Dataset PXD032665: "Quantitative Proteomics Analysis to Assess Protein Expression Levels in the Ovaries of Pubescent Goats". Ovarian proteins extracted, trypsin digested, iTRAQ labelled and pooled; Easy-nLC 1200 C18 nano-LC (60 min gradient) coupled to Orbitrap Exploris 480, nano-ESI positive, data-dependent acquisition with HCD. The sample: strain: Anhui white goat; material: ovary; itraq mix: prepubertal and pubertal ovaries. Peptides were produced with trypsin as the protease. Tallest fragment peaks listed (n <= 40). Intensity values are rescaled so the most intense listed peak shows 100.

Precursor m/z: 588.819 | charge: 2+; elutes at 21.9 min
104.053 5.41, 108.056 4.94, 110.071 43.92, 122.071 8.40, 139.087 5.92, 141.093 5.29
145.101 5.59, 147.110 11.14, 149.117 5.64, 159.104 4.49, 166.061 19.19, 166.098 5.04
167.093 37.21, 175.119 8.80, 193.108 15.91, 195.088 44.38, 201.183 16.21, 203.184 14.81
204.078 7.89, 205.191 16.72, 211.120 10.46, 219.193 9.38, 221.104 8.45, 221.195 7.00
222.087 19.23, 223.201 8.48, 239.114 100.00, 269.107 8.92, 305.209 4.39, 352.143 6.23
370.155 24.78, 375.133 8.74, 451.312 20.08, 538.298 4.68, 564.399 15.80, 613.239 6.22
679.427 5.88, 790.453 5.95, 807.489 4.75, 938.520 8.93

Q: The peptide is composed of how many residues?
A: The peptide is 7 residues long.

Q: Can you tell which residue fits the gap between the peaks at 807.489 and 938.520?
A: The spacing of 131.031 matches methionine (M), whose residue mass is 131.040.

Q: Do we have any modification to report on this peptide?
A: Yes, it is modified: an iTRAQ 8-plex tag on K7.

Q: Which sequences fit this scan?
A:
1. THMQDLK(+304.21) [0.99]

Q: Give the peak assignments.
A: imm. M at 104.053, imm. H at 110.071, a2 at 211.120, b2-H2O at 221.104, b2 at 239.114, int HM at 269.107, b3-H2O at 352.143, b3 at 370.155, int MQD at 375.133, y1 at 451.312, y6^2 at 538.298, y2 at 564.399, b5 at 613.239, y3 at 679.427, y4-NH3 at 790.453, y4 at 807.489, y5 at 938.520

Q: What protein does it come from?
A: Septin 4 (SEPTIN4, A0A8C2PDK7), residues 489 to 495 (other genes whose proteins hold it: 3).

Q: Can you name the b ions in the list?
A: b2, b3 and b5.